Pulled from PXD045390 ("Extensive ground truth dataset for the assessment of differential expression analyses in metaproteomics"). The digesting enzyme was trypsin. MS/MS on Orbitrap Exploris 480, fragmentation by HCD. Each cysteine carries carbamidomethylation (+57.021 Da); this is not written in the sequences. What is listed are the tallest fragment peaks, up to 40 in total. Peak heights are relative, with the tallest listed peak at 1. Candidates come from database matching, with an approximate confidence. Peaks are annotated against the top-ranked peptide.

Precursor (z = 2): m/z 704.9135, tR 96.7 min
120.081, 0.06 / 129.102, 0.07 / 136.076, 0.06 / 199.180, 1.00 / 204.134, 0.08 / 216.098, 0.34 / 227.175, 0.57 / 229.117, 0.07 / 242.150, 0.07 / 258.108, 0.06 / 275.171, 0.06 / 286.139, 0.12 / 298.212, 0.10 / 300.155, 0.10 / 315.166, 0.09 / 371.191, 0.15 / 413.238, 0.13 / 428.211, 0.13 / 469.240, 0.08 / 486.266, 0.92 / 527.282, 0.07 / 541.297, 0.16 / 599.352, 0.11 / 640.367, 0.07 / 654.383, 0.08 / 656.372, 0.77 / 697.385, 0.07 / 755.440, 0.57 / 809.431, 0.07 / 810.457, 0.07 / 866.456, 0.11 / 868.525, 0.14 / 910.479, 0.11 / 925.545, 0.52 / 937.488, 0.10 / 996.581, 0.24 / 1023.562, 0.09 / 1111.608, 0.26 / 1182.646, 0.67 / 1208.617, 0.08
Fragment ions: {"199.180": "a2", "486.266": "y5", "656.372": "y7", "1182.646": "y13", "755.440": "y8", "227.175": "b2", "925.545": "y10", "1111.608": "y12", "996.581": "y11", "541.297": "b6", "371.191": "internal IADA", "868.525": "y9", "413.238": "b4", "599.352": "y6", "300.155": "internal IAD", "298.212": "b3", "654.383": "b7", "469.240": "y5-NH3", "204.134": "y2", "242.150": "internal AGL", "129.102": "y1-H2O", "275.171": "y3", "258.108": "internal ADA"}
Proposed peptide: LIADAGLVGLPNAGK [0.99]
PTMs: none
Formula: C63H109N17O19
Share of listed intensity explained: 80%
Backbone bonds with an ion: 11 of 14
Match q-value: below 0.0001
Neutral mass: 1407.812 Da
Likely interfering peptide: TNVAGIYAIGDVAGPPM[Oxidation]LAHK (3+, m/z 704.37): b2 216.098, b3 315.166, y7 809.431, y8 866.456, y9 937.488